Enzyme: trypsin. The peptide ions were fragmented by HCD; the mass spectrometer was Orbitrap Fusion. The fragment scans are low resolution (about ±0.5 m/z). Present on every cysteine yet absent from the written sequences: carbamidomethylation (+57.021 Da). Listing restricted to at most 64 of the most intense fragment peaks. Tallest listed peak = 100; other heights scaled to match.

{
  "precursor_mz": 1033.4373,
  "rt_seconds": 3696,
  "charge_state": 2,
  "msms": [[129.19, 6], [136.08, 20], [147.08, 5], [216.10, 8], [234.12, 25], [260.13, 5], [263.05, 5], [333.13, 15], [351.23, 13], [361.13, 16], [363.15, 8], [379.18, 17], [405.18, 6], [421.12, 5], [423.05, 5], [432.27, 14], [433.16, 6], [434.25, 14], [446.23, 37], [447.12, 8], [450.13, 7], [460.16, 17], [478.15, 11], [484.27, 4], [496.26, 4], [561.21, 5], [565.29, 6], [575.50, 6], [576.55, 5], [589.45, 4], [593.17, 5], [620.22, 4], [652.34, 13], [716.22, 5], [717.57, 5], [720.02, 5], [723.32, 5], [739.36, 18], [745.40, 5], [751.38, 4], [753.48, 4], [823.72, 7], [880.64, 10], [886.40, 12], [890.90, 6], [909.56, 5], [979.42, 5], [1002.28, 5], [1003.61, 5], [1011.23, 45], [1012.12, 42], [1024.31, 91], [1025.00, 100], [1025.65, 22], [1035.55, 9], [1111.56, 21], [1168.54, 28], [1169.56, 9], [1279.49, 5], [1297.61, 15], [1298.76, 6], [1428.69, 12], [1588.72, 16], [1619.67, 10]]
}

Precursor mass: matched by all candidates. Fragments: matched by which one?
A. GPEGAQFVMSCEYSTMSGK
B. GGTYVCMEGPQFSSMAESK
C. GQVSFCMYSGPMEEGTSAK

B, GGTYVCMEGPQFSSMAESK. Matched b and y ions per candidate: 2 for A, 16 for B and 2 for C.

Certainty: 0.99
Marked peaks:
147.08: y1
234.12: y2
363.15: y3
434.25: y4
565.29: y5
652.34: y6
739.36: y7
886.40: y8
1111.56: y10
1168.54: y11
1297.61: y12
1428.69: y13
1588.72: y14
216.10: b3
379.18: b4
478.15: b5
129.19: y1-H2O
1279.49: y12-H2O
361.13: b4-H2O
460.16: b5-H2O
620.22: b6-H2O
751.38: b7-H2O
351.23: a4
450.13: a5
1024.31: precursor-H2O^2
136.08: Y immonium
1169.56: y11 M+1
1298.76: y12 M+1